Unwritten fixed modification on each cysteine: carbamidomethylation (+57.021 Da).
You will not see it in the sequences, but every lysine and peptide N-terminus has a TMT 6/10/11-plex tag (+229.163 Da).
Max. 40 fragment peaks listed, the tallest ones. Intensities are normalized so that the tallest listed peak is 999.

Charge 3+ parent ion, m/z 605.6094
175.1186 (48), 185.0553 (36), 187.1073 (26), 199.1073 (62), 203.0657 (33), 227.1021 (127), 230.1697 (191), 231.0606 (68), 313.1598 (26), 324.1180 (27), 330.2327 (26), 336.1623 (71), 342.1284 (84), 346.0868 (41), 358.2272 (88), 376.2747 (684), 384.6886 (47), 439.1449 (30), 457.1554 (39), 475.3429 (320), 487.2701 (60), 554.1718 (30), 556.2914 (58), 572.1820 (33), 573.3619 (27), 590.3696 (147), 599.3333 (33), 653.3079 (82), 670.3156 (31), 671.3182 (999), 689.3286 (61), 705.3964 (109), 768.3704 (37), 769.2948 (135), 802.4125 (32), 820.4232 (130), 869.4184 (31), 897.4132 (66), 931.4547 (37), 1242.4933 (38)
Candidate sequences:
- QES[Phospho]DPEDDDVK (very strong, 99%)
Theoretical neutral mass: 1813.8025 Da
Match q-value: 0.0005
Species: Homo sapiens
Stretches of unproven order: S3-D4, P5-E6
Peak labels:
175.1186 48 ?
185.0553 36 ?
187.1073 26 ?
199.1073 62 internal PE-CO
203.0657 33 internal DD-CO
227.1021 127 internal PE
230.1697 191 tag ion
231.0606 68 internal DD
313.1598 26 ?
324.1180 27 internal DPE-H2O
330.2327 26 a1
336.1623 71 ?
342.1284 84 internal DPE
346.0868 41 internal DDD
358.2272 88 b1
376.2747 684 y1
384.6886 47 ?
439.1449 30 ?
457.1554 39 internal DPED
475.3429 320 y2
487.2701 60 b2
554.1718 30 ?
556.2914 58 b3-H3PO4
572.1820 33 internal PEDDD
573.3619 27 ?
590.3696 147 y3
599.3333 33 ?
653.3079 82 ?
670.3156 31 ?
671.3182 999 b4-H3PO4
689.3286 61 ?
705.3964 109 y4
768.3704 37 b5-H3PO4
769.2948 135 b4
802.4125 32 y5-H2O
820.4232 130 y5
869.4184 31 ?
897.4132 66 b6-H3PO4
931.4547 37 y6-H2O
1242.4933 38 b9-H3PO4

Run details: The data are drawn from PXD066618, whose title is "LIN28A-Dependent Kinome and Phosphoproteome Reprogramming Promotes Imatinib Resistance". The sample material stems from Homo sapiens. The study compares the proteome and phosphoproteome of the K562 chronic myeloid leukemia cell line with an imatinib-resistant derivative (ImR), cultured with or without imatinib, to find mediators of tyrosine kinase inhibitor resistance. Further TMT plexes compare ImR cells with LIN28A shRNA knockdown against scrambled control, and K562 cells overexpressing LIN28A against empty vector. Each run is a high-pH fraction of one multiplexed TMT-11plex pool, so conditions are mixed within each run. SP3 cleanup, LysC/trypsin digestion, TMT-11plex labelling with pervanadate-treated pTyr booster channel; SH2-superbinder pTyr enrichment then Ti4+-IMAC pSer/pThr enrichment; high-pH reversed-phase fractionation; nanoLC C18 on a Q Exactive Plus in DDA mode. Conditions of this sample: material: cells; medium: IMDM with GlutaMAX and 10% fetal bovine serum; extract: pSer/pThr phosphopeptides (Ti4+-IMAC). Cleaved with trypsin. MS instrument: Q Exactive Plus | fragmentation: HCD.